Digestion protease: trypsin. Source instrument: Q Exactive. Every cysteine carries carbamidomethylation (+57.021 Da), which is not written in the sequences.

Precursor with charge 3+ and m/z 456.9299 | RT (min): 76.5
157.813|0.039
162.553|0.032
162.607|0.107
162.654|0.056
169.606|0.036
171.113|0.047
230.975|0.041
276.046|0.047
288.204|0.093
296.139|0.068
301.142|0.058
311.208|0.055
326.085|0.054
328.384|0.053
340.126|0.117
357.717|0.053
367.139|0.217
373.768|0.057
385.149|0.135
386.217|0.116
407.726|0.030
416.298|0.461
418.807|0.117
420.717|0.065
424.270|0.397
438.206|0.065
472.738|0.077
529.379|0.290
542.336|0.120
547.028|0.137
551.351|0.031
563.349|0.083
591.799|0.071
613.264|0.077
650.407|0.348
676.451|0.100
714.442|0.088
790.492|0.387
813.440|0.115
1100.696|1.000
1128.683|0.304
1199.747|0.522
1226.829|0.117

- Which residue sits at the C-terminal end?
  K, that is, lysine.

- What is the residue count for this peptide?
  The peptide has 11 residues.

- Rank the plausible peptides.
  AVS[+79.9663]LKNFILRK
Estimated confidence: secure
Not ruled out: -

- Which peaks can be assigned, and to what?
  b2 = 171.11 | y3 = 416.30 | precursor-H3PO4³⁺ = 424.27 | y4 = 529.38 | y5 = 676.45 | y6 = 790.49 | y9-H3PO4 = 1100.70

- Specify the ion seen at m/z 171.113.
  At m/z 171.113: b2, corresponding to the first 2 residues (AV), charge 1+.

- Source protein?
  Uncharacterized protein DDB_G0283697-like (LOC113114838, A0A6P6QW16, Carassius auratus), residues 437 to 447; the same sequence is also encoded elsewhere (other genes: 2).

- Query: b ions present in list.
  b2.